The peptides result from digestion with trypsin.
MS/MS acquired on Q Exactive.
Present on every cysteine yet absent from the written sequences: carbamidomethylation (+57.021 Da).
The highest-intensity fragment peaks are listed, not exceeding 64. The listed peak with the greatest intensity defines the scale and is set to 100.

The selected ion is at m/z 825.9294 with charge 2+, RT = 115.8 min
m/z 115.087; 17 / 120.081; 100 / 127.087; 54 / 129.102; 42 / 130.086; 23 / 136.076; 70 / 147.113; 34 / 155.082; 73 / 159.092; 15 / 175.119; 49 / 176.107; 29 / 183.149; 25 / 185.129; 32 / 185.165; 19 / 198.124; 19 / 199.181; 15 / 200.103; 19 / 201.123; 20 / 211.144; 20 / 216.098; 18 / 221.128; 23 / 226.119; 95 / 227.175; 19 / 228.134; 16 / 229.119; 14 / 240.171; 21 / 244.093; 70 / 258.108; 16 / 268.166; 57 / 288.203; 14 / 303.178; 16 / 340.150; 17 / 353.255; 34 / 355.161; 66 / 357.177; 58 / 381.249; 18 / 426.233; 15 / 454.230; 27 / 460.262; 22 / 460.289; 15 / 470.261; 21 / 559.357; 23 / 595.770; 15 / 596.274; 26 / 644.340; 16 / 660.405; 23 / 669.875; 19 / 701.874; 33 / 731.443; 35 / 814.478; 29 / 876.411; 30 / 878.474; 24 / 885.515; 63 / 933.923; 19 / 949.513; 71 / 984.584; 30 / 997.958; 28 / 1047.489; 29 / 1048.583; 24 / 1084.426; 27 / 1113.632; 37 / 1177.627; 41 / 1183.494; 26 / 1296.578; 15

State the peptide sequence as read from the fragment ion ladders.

The precursor at m/z 825.9294, charge 2+, has a neutral mass of 1649.844 Da.

We read the y series from the C-terminus, starting from water plus a proton (19.018):
y1 175.119: +156.101 = R
y2 288.203: +113.084 = L/I
y4 460.289: +172.086 = tentatively A + T, order unknown
y5 559.357: +99.068 = V
y6 660.405: +101.048 = T
y7 731.443: +71.038 = A
y8 878.474: +147.031 = M(+15.99)
y9 949.513: +71.039 = A
y10 1048.583: +99.070 = V
y11 1177.627: +129.044 = E
What is left from the last y ion to MH+: 473.22 = an open gap

So far the sequence reads <473.22>EVAM[Oxidation]ATV<172.086>LR, with masses in place of the unread parts. Each L may be isoleucine.

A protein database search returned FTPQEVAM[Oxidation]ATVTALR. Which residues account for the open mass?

FTPQ accounts for the 473.22 gap (calc. 473.227).
TA accounts for the 172.086 gap (calc. 172.085).
The peptide's calculated mass is 1649.845 Da.

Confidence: secure, 99%
Fragment matches: F immonium 120.081 | y9 949.513 | int PQE 355.161 | y9-CH4SO 885.515 | int QEV 357.177 | y1 175.119 | y11 1177.627 | y11-CH4SO 1113.632 | y7 731.443 | y13^2+ 701.874 | y10-CH4SO 984.584 | y8-CH4SO 814.478 | int PQEV 454.230 | y10 1048.583 | y8 878.474 | a2 221.128 | y6 660.405 | y5 559.357 | y13-CH4SO^2+ 669.875 | y12-H2O^2+ 644.340 | y4 460.289 | y2 288.203